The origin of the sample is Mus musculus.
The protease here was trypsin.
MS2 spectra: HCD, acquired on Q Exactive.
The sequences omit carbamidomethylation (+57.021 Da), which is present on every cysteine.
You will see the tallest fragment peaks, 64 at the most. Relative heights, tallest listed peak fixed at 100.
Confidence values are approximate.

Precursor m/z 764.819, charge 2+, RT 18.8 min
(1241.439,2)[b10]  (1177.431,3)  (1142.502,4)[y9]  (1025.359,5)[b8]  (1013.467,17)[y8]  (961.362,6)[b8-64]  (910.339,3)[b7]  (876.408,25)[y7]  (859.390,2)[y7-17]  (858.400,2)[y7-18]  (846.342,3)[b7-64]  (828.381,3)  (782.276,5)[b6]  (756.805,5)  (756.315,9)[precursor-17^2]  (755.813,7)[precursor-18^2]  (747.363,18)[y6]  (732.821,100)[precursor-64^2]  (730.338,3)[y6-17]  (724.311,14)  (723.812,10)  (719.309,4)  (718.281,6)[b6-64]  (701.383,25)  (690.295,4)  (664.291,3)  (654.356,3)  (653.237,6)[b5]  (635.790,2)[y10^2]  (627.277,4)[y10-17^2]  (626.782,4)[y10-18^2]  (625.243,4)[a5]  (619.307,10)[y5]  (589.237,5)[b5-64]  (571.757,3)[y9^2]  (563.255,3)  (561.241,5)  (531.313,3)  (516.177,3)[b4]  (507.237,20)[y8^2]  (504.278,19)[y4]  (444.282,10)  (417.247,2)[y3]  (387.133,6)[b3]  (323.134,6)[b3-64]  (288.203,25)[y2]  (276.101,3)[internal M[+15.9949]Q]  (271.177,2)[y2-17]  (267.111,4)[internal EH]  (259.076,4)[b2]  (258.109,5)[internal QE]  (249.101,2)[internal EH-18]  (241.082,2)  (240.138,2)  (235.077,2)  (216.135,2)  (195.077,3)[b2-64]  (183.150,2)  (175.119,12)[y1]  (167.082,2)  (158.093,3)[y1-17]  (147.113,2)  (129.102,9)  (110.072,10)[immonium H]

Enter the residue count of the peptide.
Its length is 12 residues.

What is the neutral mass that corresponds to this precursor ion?
1527.623 Da, where the mass equals 2 times (m/z − 1.00728).

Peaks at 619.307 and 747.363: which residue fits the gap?
Between the peaks lies a gap of 128.056, matching glutamine (Q), for which the residue mass is 128.059.

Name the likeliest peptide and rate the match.
* [-17.0265]-QM[+15.9949]QEHEQDSELR [high]

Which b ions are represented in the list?
b2, b3, b4, b5, b6, b7, b8 and b10.